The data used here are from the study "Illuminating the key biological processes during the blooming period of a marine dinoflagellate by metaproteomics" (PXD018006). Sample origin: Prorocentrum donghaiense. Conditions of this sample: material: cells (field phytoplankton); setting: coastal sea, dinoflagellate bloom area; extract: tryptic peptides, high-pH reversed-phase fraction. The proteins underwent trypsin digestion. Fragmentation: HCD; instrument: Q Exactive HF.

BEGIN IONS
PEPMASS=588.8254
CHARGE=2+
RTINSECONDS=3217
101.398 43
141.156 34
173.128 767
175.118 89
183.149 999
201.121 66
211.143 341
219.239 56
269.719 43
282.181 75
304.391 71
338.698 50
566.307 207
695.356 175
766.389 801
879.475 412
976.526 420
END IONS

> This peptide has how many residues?
Number of residues: 10.

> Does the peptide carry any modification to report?
No reportable modification.

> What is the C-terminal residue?
Arginine, written R.

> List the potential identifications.
SIPLAEMFLR (0.99)

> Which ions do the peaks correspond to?
175.118: y1
566.307: y4
695.356: y5
766.389: y6
879.475: y7
976.526: y8
201.121: b2
173.128: a2
183.149: internal IP-CO
211.143: internal IP
282.181: internal PLA

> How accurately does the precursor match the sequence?
From the calculated m/z, 588.8259, an error of -0.9 ppm follows.